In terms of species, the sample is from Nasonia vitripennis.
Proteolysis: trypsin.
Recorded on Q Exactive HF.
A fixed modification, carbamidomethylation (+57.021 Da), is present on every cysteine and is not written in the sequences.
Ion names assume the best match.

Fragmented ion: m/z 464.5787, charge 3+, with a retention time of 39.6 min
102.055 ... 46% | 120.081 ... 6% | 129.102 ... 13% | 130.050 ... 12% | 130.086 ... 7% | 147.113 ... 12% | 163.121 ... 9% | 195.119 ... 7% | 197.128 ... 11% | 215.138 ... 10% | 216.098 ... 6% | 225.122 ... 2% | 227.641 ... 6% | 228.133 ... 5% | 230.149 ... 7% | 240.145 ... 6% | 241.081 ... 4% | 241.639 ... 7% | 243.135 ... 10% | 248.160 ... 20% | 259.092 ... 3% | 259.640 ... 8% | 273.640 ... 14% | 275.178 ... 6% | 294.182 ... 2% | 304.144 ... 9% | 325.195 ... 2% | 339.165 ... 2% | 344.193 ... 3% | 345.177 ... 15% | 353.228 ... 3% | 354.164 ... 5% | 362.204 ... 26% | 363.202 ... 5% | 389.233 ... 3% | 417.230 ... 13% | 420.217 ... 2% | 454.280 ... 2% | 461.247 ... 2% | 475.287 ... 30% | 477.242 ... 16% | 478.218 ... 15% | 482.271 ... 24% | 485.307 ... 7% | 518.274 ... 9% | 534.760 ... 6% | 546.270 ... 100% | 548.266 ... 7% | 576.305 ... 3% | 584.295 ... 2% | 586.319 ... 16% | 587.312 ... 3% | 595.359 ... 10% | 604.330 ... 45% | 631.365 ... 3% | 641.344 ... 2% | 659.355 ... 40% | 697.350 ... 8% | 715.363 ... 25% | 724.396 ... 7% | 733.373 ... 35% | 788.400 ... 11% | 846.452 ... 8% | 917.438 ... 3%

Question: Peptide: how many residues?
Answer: 11 residues in total.

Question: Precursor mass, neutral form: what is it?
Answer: The calculation (m/z − 1.00728) × 3 returns 1390.714 Da.

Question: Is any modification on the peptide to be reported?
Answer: Yes, it is modified: oxidation on M1.

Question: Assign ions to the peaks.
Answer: {"546.270": "b4", "102.055": "imm. E", "604.330": "y5", "659.355": "b5", "733.373": "y6", "475.287": "y4", "362.204": "y3", "715.363": "y6-H2O", "482.271": "b4-CH4SO", "248.160": "y2", "586.319": "y5-H2O", "345.177": "y3-NH3", "273.640": "b4²⁺", "417.230": "b3", "129.102": "y1-H2O", "147.113": "y1", "788.400": "b6", "243.135": "IE internal", "595.359": "b5-CH4SO", "215.138": "IE-CO internal", "518.274": "a4", "304.144": "b2", "846.452": "y7", "130.086": "y1-NH3", "724.396": "b6-CH4SO", "230.149": "y2-H2O", "216.098": "NT internal", "240.145": "b2-CH4SO", "228.133": "LN internal", "241.081": "EE-H2O internal", "259.092": "EE internal", "389.233": "a3", "917.438": "b7", "353.228": "b3-CH4SO", "344.193": "y3-H2O", "641.344": "b5-H2O", "225.122": "IE-H2O internal"}

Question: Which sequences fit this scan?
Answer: M[Oxidation]RIELEELNTK - firm

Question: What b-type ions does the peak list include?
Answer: b2, b3, b4, b5, b6 and b7.

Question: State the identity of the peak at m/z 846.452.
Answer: m/z 846.452 is labelled y7, which refers to the last 7 residues (LEELNTK), charge 1+.